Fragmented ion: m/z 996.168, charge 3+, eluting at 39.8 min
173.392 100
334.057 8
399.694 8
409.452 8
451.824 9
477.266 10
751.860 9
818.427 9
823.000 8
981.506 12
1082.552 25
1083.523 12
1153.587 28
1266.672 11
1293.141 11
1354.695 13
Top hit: NVFTHTNSIQGYASLSLATYNNLTQTK [tentative]
Observed mass: 2985.482 Da
Peak labels:
* 477.266 = y4
* 751.860 = b14-H2O++
* 818.427 = y7
* 981.506 = y8
* 1082.552 = y9
* 1153.587 = y10
* 1266.672 = y11

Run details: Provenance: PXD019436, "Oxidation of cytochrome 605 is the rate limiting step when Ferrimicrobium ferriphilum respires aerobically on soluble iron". Taxonomy: Ferrimicrobium acidiphilum DSM 19497. Conditions of this sample: run type: fraction series; strain: DSM 19497; material: cells; fraction: basic reverse phase fraction 06. Proteins were digested with trypsin. Mass spectrometer: Orbitrap Fusion. Fragmentation method: HCD.